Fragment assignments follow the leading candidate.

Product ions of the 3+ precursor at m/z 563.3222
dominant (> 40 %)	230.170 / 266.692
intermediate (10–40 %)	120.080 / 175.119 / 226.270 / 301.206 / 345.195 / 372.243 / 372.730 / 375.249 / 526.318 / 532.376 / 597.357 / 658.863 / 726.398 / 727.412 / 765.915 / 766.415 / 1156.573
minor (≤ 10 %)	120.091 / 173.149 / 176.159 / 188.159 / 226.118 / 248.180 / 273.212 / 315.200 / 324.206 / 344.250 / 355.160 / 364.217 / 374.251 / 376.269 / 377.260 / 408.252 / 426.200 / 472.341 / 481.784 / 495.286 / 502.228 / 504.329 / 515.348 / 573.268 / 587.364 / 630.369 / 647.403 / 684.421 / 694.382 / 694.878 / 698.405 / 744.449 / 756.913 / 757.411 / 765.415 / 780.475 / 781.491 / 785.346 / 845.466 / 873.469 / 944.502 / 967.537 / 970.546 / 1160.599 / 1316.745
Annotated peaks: y1 +R (175.119); y2 +K(+229.16) (532.376); y2(2+) (266.692); y3 +N(+0.98) (647.403); y3(2+) (324.206); y4 +P (744.449); y4(2+) (372.730); y5(2+) +A (408.252); y6(2+) +F (481.784); y10(2+) (658.863); y11(2+) +A (694.382); b1 +(+229.16)-A (301.206); b2 +A (372.243); b4 +PG (526.318); b5 +A (597.357); b6 +E (726.398); b7 +F (873.469); b8 +A (944.502); b10 +PN(+0.98) (1156.573); b11(2+) +K(+229.16) (757.411); y2-17 (515.348); y3-17 (630.369); y4-17(2+) (364.217); a1 (273.212); a2 (344.250); a6 (698.405); a7 (845.466); internal APG (226.118); internal PGAE (355.160); internal PGAEF (502.228); internal PGAEFA (573.268); imm F (120.080); whole tag (230.170); y11(2+)+i (694.878)
Suggested sequence: (+229.16)-AAPGAEFAPN(+0.98)K(+229.16)R
Confidence in the match: very strong, 99%
Runners-up: none
Modifications: a TMT 6/10/11-plex tag on the N-terminus, deamidation on N10 and a TMT 6/10/11-plex tag on K11
Molecular formula: C70[13C]8H124N18[15N]2O21
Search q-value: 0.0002
Source protein: Non-POU domain-containing octamer-binding protein (NONO, Q15233)
Location: 457-468
Observed mass: 1686.945 Da

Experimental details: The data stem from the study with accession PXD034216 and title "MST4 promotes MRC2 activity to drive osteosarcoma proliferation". Taxonomy: Homo sapiens. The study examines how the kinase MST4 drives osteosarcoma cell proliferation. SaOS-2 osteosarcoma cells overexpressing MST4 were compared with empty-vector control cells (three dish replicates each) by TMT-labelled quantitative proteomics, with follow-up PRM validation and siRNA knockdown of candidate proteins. Conditions of this sample: strain: SaOS-2; material: osteosarcoma cells; tmt mix: MST4 overexpression and empty vector control, three replicates each. Digested with trypsin. The measurements used Orbitrap Fusion as the mass spectrometer and HCD for fragmentation.